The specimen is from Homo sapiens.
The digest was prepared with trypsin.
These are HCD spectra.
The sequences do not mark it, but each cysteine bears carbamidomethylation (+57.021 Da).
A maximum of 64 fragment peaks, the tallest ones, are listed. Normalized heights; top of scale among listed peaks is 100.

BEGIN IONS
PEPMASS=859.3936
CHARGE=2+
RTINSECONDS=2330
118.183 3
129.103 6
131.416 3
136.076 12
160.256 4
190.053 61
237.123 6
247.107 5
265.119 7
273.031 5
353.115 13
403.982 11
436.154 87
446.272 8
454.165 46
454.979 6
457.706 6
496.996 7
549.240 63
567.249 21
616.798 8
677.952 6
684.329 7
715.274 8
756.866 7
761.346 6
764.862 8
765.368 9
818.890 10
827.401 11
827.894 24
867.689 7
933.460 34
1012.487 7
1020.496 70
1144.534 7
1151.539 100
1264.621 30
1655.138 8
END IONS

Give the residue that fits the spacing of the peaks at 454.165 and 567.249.
The match is leucine or isoleucine (L/I): gap 113.084, residue mass 113.084.

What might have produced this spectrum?
(ac)-M(ox)YTIMSSEEAANGKK 99%

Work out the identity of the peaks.
129.103 y1-18, 136.076 immonium Y, 190.053 b1, 237.123 int(YT-28), 247.107 int(YT-18), 265.119 int(YT), 353.115 b2, 436.154 b3-18, 446.272 y4, 454.165 b3, 549.240 b4-18, 567.249 b4, 764.862 y14(2+), 765.368 y14(2+)+i, 933.460 y9, 1020.496 y10, 1151.539 y11, 1264.621 y12